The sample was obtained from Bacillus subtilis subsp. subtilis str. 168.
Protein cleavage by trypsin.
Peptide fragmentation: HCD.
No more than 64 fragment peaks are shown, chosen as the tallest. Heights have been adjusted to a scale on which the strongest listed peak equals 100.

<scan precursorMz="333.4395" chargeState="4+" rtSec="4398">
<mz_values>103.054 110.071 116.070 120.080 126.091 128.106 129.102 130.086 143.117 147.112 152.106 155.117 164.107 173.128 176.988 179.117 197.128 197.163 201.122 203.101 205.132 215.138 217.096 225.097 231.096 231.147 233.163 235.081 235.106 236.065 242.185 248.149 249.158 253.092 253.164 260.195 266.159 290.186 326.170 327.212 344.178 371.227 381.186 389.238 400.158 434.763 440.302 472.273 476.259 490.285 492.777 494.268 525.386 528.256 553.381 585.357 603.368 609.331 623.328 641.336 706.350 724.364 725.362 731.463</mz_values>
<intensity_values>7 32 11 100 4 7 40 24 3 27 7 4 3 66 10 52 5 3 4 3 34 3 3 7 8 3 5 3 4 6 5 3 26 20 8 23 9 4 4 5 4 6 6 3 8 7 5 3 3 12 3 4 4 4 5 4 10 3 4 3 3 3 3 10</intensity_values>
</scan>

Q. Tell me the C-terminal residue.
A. It is lysine (K).

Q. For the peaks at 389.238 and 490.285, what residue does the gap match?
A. Taking the difference yields 101.047, in agreement with threonine (T), residue mass 101.048.

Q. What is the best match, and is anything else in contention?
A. SLFDHKITELK (confidence 99%)

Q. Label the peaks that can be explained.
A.
ion	m/z
immonium H	110.07
immonium F	120.08
y1-H2O	129.10
y1-NH3	130.09
y1	147.11
a2	173.13
int. IT-H2O	197.13
b2	201.12
int. TE-CO	203.10
int. IT	215.14
int. DH-CO	225.10
int. TE	231.10
y2-H2O	242.19
int. DH	253.09
y2	260.20
int. HK	266.16
int. ITE-H2O	326.17
int. ITE	344.18
y3-H2O	371.23
int. DHK	381.19
y3	389.24
int. FDH	400.16
y7^2+	434.76
y4-H2O	472.27
y4	490.29
int. DHKI	494.27
int. FDHK	528.26
y5-H2O	585.36
y5	603.37
y6	731.46

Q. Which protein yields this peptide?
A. Glutamyl-tRNA(Gln) amidotransferase subunit A (gatA, O06491), residues 2 to 12.